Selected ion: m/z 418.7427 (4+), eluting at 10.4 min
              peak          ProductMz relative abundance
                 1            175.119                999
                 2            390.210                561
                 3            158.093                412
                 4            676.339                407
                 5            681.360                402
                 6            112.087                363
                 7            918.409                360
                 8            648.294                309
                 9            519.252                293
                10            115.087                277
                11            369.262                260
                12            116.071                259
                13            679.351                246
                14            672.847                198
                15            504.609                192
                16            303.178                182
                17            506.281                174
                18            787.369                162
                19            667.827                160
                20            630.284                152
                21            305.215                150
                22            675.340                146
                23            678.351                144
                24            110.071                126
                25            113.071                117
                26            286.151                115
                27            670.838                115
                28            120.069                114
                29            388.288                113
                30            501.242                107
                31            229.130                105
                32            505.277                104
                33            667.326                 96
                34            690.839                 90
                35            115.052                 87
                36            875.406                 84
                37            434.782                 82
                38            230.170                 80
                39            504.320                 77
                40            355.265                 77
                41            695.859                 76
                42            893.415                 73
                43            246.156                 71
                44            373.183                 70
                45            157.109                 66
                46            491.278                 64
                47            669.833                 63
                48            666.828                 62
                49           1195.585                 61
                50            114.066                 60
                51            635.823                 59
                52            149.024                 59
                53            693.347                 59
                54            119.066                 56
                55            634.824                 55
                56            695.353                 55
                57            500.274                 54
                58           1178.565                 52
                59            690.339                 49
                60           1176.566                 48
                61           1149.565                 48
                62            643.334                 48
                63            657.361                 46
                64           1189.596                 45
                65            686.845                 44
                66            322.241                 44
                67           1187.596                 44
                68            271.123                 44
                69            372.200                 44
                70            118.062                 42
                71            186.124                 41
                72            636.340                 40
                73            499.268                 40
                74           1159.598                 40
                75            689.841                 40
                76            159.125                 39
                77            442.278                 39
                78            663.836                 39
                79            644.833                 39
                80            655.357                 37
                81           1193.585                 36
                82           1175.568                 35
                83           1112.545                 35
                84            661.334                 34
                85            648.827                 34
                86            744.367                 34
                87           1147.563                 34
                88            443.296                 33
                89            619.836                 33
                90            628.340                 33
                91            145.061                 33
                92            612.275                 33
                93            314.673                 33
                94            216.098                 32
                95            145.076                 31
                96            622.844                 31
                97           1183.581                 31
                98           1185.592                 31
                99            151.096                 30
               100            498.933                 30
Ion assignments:
175.119 → y1 +R
246.156 → y2 +A
303.178 → y3 +G
390.210 → y4 +S
519.252 → y5 +E
648.294 → y6 +E
369.262 → b1 2+ +[+304.2071]-K[+304.2071]
434.782 → b2 2+ +M
157.109 → y1-H2O
158.093 → y1-NH3
229.130 → y2-NH3
286.151 → y3-NH3
372.200 → y4-H2O
373.183 → y4-NH3
501.242 → y5-H2O
630.284 → y6-H2O
787.369 → y7-NH3
918.409 → y8-NH3
504.320 → b3-NH3 2+
216.098 → internal SGA
112.087 → immonium R-NH3
305.215 → cleaved tag
Match: [+304.2071]-K[+304.2071]MREESGAR
Certainty: 99%
Other contenders: none close
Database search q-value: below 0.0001

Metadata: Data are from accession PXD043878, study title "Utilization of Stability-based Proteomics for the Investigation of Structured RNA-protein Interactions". The sample under study is from Homo sapiens. Experimental condition: strain: LNCaP; material: nuclear lysate. Peptides were generated by digestion with trypsin. Peptides were fragmented with HCD and the spectra were recorded on Orbitrap Exploris 480.